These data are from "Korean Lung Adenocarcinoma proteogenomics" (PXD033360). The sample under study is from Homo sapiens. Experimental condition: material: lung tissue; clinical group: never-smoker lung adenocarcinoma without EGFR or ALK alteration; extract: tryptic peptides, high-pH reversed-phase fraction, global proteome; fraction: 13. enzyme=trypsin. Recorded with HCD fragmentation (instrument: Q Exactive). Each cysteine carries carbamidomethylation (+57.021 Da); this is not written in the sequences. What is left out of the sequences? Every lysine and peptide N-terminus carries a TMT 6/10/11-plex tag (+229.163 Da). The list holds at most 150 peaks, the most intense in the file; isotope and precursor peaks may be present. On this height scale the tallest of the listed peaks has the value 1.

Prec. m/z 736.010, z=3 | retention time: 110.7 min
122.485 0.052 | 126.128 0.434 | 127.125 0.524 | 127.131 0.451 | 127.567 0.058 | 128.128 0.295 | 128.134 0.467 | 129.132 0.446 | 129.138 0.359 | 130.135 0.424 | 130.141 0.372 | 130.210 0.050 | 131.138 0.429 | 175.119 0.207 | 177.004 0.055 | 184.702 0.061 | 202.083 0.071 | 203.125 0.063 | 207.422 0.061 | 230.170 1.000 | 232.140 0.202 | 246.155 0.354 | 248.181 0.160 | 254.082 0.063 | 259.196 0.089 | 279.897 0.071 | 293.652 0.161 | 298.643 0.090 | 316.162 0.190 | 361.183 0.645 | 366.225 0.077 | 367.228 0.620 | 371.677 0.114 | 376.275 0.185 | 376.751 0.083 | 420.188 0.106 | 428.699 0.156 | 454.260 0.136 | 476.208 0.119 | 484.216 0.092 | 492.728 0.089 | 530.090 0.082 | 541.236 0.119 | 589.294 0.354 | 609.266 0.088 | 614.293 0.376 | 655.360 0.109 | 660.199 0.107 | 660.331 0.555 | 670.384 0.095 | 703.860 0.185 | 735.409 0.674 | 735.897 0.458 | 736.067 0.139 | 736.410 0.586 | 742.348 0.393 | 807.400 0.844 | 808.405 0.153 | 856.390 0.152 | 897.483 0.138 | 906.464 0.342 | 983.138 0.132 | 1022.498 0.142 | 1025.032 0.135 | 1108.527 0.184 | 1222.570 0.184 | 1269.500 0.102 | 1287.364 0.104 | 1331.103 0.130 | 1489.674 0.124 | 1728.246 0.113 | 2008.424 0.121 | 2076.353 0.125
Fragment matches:
* 175.119 = y1 +R
* 232.140 = y2 +G
* 361.183 = y3 +E
* 476.208 = y4 +D
* 589.294 = y5 +L
* 660.331 = y6 +A
* 807.400 = y7 +F
* 906.464 = y8 +V
* 1108.527 = y10 +SD
* 1222.570 = y11 +N
* 367.228 = b1 +H
* 454.260 = b2 +S
* 614.293 = b3 +C
* 742.348 = b4 +Q
* 371.677 = b4²⁺
* 856.390 = b5 +N
* 428.699 = b5²⁺
* 492.728 = b6²⁺ +Q
* 298.643 = b3-H2O²⁺
* 420.188 = b5-NH3²⁺
* 484.216 = b6-NH3²⁺
* 541.236 = b7-NH3²⁺
* 202.083 = NS internal
* 230.170 = cleaved tag
* 126.128 = reporter
* 127.125 = reporter
* 127.131 = reporter
* 128.128 = reporter
* 128.134 = reporter
* 129.132 = reporter
* 129.138 = reporter
* 130.135 = reporter
* 130.141 = reporter
* 131.138 = reporter
* 808.405 = y7 isotope
Sequences that fit:
1. HSCQNQNSDVFALDEGR (99%)
Modifications: only the fixed ones
Share of listed intensity explained: 67%
Cleavages seen: 15 of 16
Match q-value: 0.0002
Protein match: Zinc finger and BTB domain-containing protein 2 (ZBTB2, Q8N680)
Residues: 466-482
Taxon: Homo sapiens
Neutral mass: 2205.008 Da
Residues whose order the peaks leave open: S8-D9